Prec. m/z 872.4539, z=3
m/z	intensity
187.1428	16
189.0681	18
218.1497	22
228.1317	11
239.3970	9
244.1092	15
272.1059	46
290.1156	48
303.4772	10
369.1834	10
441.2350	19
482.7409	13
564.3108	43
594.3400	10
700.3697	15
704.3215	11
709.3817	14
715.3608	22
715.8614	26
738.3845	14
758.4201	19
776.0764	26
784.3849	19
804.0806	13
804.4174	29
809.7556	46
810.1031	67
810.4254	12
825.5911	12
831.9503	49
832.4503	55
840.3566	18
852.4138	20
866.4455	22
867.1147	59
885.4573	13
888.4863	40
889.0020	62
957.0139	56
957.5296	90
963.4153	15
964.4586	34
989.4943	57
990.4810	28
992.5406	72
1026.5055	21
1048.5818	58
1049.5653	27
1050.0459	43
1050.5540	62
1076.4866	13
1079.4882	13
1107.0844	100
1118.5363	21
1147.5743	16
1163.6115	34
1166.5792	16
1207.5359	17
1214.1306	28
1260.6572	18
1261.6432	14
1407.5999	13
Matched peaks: 564.3108 [y4+]; 1048.5818 [y8+]; 1163.6115 [y9+ +D]; 1260.6572 [y10+ +P]; 758.4201 [y12++ +VR]; 831.9503 [y13++ +F]; 888.4863 [y14++ +I]; 957.0139 [y15++ +H]; 992.5406 [y16++ +A]; 1050.0459 [y17++ +D]; 1107.0844 [y18++ +N]; 776.0764 [y19+++ +L]; 1214.1306 [y20++ +T]; 809.7556 [y20+++]; 189.0681 [b2+ +GM]; 290.1156 [b3+ +T]; 840.3566 [b8+]; 784.3849 [b14++]; 1026.5055 [b18++]; 700.3697 [y11-NH3++]; 272.1059 [b3-H2O+]; 866.4455 [p-H2O+++]; 228.1317 [internal LN]; 369.1834 [internal RPD]; 832.4503 [y13++ isotope]; 1050.5540 [y17++ isotope]
Candidate sequences:
* GMTLNDAHIFVRPDQIKDEFIR (0.99)
PTMs: none
Chemical formula: C116H183N33O34S
Monoisotopic mass: 2614.3326 Da
Mass error: +2.8 ppm
Share of listed intensity explained: 53%
Bonds covered: 13 of 21
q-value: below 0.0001
Protein: Threonine--tRNA ligase (thrS, A0ABM5LZS5)
Protein positions: 382-403
Taxon: Bacillus atrophaeus
Observed mass: 2614.340 Da
Order not shown by the fragments: G1-M2, V11-R12, Q15-D18, E19-R22

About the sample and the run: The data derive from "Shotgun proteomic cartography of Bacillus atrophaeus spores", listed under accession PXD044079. Source species: Bacillus atrophaeus ATCC 9372. The sample: strain: ATCC 9372; material: spores; extract: SDS-PAGE single band, trypsin digest. Enzyme: trypsin. Acquired on Q Exactive HF.